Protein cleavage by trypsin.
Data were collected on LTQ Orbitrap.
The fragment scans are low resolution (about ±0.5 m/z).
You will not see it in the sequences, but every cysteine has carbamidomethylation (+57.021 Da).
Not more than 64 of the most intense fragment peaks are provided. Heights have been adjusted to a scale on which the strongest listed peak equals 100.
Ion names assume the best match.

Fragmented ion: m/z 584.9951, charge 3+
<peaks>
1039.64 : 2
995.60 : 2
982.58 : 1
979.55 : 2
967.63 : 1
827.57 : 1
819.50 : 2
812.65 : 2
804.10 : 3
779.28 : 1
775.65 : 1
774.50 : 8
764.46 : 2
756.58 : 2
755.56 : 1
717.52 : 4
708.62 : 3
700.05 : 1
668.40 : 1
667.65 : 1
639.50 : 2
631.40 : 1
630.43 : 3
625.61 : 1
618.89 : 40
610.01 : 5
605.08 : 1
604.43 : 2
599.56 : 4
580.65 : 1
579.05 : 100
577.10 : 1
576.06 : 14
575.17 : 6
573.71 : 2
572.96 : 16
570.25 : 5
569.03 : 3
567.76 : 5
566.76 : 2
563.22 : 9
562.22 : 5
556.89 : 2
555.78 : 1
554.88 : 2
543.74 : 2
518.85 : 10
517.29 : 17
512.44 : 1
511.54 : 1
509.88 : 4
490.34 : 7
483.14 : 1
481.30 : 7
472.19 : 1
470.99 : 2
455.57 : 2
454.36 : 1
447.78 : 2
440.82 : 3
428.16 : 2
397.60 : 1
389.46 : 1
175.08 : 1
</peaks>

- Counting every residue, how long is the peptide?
  A total of 16 residues.

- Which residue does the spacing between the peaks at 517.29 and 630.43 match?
  With a residue mass of 113.08, leucine or isoleucine (L/I) matches the gap of 113.14.

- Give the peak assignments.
  b8^2 (440.82), b9^2 (490.34), b10-H2O^2 (509.88), y4 (517.29), b10^2 (518.85), y11-H2O^2 (569.03), p-H2O^3 (579.05), b5 (599.56), b12-H2O^2 (610.01), b12^2 (618.89), y5 (630.43), y5 iso1 (631.40), y6 (717.52), y7 (774.50), y7 iso1 (775.65), b9 (979.55)

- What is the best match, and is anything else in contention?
  KPYPIPPSVGSLPCLK
Match probability: 99%